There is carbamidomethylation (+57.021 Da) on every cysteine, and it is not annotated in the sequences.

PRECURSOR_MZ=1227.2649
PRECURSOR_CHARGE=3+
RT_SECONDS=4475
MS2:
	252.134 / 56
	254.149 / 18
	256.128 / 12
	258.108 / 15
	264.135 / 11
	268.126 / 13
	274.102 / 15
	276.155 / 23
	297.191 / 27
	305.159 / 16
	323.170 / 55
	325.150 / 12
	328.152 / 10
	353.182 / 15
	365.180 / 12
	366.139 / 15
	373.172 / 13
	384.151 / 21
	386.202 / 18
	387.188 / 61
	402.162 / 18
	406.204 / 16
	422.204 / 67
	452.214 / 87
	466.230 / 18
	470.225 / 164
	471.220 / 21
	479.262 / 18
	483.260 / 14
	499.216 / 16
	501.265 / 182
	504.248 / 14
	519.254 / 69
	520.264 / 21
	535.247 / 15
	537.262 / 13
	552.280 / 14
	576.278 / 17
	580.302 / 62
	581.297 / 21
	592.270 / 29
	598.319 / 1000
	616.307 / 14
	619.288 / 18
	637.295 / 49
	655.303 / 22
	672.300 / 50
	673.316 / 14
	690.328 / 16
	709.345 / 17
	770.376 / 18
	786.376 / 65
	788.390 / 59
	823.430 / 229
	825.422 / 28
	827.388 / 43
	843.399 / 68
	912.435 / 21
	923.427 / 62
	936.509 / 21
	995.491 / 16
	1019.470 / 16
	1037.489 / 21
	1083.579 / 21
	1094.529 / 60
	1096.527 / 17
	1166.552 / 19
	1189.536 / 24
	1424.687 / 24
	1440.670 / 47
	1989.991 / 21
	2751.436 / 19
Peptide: TGDAGPVGPP[Oxidation]GPP[Oxidation]GPPGPPGPPSAGFDFSFLPQPPQEK (confidence 0.25) / none of these (confidence 0.75)
Fragment matches: 252.134: int GPP; 254.149: int GPV; 256.128: int PSA; 258.108: int QE; 268.126: int GPP[Oxidation]; 274.102: b_3; 276.155: y_2; 323.170: int PQP; 325.150: int GPP[Oxidation]G; 353.182: int PPSA; 365.180: int PP[Oxidation]GP; 384.151: b_5-H2O; 386.202: y_3-H2O; 387.188: y_3-NH3; 402.162: b_5; 406.204: int PGPPG; 422.204: int P[Oxidation]GPPG; 452.214: int PPQE; 471.220: a_6; 483.260: y_4-H2O; 499.216: b_6; 501.265: y_4; 519.254: int PP[Oxidation]GPPG; 535.247: int PP[Oxidation]GPP[Oxidation]G; 580.302: y_5-H2O; 581.297: y_5-NH3; 598.319: y_5; 637.295: b_8-H2O; 655.303: b_8; 709.345: y_6-NH3; 823.430: y_7; 936.509: y_8; 1019.470: b_12; 1083.579: y_9; 1189.536: b_14; 1440.670: b_17

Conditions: Biological source: Homo sapiens. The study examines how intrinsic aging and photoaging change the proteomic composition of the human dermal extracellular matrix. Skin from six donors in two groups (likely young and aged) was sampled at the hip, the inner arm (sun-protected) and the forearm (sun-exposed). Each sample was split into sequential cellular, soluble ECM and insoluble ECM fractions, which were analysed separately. The sample: material: skin, hip; extract: insoluble ECM fraction (CNBr digest). The digesting enzyme was trypsin. Fragment spectra were generated by HCD and measured on LTQ Orbitrap Velos.